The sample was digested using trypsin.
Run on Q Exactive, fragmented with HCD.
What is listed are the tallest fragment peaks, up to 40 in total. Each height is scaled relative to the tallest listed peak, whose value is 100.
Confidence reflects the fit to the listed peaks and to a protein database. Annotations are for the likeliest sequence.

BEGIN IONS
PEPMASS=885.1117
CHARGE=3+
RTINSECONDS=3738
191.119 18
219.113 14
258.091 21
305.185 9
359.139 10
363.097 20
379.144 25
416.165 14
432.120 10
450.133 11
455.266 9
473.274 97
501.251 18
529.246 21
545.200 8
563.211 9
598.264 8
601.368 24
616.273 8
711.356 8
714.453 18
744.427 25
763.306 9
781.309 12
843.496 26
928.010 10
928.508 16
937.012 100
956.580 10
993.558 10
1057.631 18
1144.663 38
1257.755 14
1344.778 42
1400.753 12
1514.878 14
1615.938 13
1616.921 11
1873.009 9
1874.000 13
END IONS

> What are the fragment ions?
y3 +TGK 305.185; y5 +PA 473.274; y6 +K 601.368; y7 +L 714.453; y8 +E 843.496; y9 +I 956.580; y10 +T 1057.631; y11 +S 1144.663; y12 +L 1257.755; y13 +S 1344.778; y15 +GI 1514.878; y16 +T 1615.938; y18 +PC[Carbamidomethyl] 1873.009; y18(2+) 937.012; y19(2+) +L 993.558; b2 +FA 219.113; b3 +C[Carbamidomethyl] 379.144; y5-18 455.266; y18-18(2+) 928.010; b7-18 763.306; a2 191.119; internal PC[Carbamidomethyl] 258.091; internal PC[Carbamidomethyl]T 359.139; internal C[Carbamidomethyl]SD 363.097; internal C[Carbamidomethyl]SDS 450.133; internal PC[Carbamidomethyl]TGI 529.246; internal PC[Carbamidomethyl]TGIS 616.273; y18-18(2+) M+1 928.508; y18 M+1 1874.000

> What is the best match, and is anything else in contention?
FAC[Carbamidomethyl]SDSLPC[Carbamidomethyl]TGISLSTIELKPATGK (confident, 99%)

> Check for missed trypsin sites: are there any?
Zero.

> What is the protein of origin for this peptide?
(thale cress) hypothetical protein (AXX17_At5g14140, A0A178ULF7, Arabidopsis thaliana), residues 368 to 392 (shared; other genes: 1).

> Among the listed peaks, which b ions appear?
b2 and b3.

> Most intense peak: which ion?
What appears at m/z 937.012 is y18(2+), namely the last 18 residues (PCTGISLSTIELKPATGK), charge 2+.